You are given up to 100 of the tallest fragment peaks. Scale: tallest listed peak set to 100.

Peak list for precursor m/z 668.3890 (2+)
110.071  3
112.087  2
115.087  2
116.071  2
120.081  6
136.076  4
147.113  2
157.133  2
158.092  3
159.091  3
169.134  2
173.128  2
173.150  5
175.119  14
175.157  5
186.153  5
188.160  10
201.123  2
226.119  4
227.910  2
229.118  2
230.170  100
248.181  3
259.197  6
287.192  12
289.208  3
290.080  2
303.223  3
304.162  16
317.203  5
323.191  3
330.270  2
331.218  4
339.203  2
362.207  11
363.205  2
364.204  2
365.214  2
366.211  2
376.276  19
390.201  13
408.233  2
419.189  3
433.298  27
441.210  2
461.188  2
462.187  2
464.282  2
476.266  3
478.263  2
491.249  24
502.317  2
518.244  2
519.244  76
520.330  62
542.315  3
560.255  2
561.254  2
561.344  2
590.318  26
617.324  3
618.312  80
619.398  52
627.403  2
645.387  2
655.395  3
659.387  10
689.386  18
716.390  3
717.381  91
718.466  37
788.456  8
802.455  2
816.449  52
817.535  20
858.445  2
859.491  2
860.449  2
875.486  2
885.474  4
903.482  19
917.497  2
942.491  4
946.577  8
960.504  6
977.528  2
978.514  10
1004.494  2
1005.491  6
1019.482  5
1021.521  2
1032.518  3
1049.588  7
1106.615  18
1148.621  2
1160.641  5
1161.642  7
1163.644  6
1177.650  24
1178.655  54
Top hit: (+229.16)-GCEVVVSGK(+229.16)
Certainty: 99%
Could also be: nothing close
Monoisotopic mass: 1334.7634 Da | Precursor mass error: +0.1 ppm | Cleavages seen: 8 of 8 | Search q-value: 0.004 | Protein match: Small ribosomal subunit protein uS3 (RPS3, P23396) | Location: 133-141 | Species: Homo sapiens | Measured neutral mass: 1334.763 Da | Residues the ladder does not order: none
Peaks accounted for:
| m/z | ion |
|---|---|
| 201.123 | EV-CO internal |
| 229.118 | EV internal |
| 230.170 | intact tag |
| 259.197 | a1 |
| 287.192 | b1 |
| 362.207 | a2 |
| 376.276 | y1 |
| 390.201 | b2 |
| 433.298 | y2 |
| 491.249 | a3 |
| 502.317 | y3-H2O |
| 519.244 | b3 |
| 520.330 | y3 |
| 590.318 | a4 |
| 618.312 | b4 |
| 619.398 | y4 |
| 659.387 | precursor-H2O^2 |
| 689.386 | a5 |
| 717.381 | b5 |
| 718.466 | y5 |
| 788.456 | a6 |
| 816.449 | b6 |
| 817.535 | y6 |
| 875.486 | a7 |
| 885.474 | b7-H2O |
| 903.482 | b7 |
| 942.491 | b8-H2O |
| 946.577 | y7 |
| 960.504 | b8 |
| 1049.588 | y8 |

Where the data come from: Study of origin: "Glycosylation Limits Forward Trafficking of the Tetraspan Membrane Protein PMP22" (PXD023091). Sample source (organism): Homo sapiens. The proteins underwent trypsin digestion. Fragmentation mode: HCD.